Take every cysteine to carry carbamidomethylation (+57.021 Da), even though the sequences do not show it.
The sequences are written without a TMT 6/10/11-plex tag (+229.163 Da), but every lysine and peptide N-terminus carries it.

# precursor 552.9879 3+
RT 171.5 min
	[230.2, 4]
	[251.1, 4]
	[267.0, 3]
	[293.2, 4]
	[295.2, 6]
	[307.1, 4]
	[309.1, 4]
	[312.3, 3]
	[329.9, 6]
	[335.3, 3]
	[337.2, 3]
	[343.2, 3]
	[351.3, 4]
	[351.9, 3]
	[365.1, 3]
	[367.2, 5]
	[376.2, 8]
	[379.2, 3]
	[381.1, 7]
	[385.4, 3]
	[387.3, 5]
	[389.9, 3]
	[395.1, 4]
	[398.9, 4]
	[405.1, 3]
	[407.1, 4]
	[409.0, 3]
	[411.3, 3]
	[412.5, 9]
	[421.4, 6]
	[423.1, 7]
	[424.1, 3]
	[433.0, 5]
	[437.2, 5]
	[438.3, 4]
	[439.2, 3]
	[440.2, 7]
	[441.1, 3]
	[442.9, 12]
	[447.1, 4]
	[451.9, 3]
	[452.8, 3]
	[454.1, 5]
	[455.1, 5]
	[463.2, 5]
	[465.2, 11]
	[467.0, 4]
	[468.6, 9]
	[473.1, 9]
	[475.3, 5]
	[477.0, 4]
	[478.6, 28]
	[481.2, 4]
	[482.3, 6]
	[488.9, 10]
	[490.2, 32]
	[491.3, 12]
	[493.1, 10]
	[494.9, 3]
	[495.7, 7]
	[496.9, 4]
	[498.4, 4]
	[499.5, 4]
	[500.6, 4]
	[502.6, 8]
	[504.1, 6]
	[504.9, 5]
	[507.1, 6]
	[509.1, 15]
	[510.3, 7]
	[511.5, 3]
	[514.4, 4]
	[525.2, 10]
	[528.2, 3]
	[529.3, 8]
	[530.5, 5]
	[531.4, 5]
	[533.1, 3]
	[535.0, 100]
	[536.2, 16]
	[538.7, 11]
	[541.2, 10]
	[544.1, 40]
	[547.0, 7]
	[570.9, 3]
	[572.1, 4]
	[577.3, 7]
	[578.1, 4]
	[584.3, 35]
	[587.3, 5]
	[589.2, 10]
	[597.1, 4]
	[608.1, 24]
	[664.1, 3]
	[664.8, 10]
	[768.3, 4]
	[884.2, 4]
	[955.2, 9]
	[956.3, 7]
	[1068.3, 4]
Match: LNS[Phospho]FIALVNK
How sure: 90%
Mods: phosphorylation on S3 | Molecular formula: C68[13C]8H128N15[15N]2O21P | Bond coverage: 6 of 9 | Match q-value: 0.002 | Source protein: Cytochrome P450 2D26 (Cyp2d26, Q8CIM7) | Taxon: Mus musculus | Neutral mass: 1655.942 Da
Assigned peaks: 535.0: b_7++, 584.3: b_8++, 490.2: y_2, 478.6: b_6++, 491.3: y_2 M+1, 442.9: b_5++, 589.2: y_3, 955.2: b_6, 473.1: y_2-NH3, 376.2: y_1, 956.3: b_6 M+1, 343.2: b_1

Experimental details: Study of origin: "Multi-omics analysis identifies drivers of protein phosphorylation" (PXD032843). The material is from Mus musculus. Experimental condition: strain: Collaborative Cross strains (mixed in multiplex); material: liver; treatment: fasted 6 hours; extract: Fe-NTA phosphopeptide enrichment; multiplexed samples: male and female mice of 58 Collaborative Cross strains plus pooled reference. The sample was digested using trypsin. Spectra were acquired by CID fragmentation. The fragment scans are low resolution (about ±0.5 m/z).